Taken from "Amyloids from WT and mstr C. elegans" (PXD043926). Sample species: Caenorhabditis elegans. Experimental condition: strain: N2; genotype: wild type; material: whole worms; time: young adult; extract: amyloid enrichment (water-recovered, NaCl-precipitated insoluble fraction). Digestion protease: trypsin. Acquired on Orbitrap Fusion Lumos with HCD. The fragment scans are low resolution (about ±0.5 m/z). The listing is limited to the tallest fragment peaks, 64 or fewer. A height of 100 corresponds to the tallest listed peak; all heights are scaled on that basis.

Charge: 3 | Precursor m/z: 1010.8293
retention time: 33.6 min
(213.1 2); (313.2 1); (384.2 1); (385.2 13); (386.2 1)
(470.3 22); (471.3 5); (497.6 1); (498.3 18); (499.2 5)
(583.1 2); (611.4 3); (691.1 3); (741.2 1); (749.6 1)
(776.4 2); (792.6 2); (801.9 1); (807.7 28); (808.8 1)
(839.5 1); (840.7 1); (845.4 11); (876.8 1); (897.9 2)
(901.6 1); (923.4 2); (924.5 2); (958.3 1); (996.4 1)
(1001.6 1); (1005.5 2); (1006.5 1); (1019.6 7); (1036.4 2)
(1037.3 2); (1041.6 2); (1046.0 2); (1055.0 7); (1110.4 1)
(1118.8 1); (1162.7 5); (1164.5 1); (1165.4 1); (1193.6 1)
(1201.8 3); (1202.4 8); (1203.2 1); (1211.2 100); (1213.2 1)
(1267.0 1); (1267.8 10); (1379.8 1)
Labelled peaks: 1036.4 (y9), 897.9 (y16++), 807.7 (y22+++), 845.4 (y23+++ +I), 385.2 (b4), 498.3 (b5 +I), 611.4 (b6 +I), 1201.8 (y22-H2O++), 470.3 (a5), 386.2 (b4 isotope), 499.2 (b5 isotope), 1037.3 (y9 isotope)
Proposed peptide: (pyro)-QTDGIIPSQAGWNKGDSQKLMTNFGTPR
Estimated confidence: 99%
Modifications: cyclisation to pyroglutamate on the N-terminus; Error: -0.1 ppm; Intensity explained: 37%; Backbone bonds with an ion: 5 of 27; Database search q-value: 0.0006; Protein match: Protein unc-87 (unc-87, P37806); Position in protein: 232-259; Observed mass: 3029.466 Da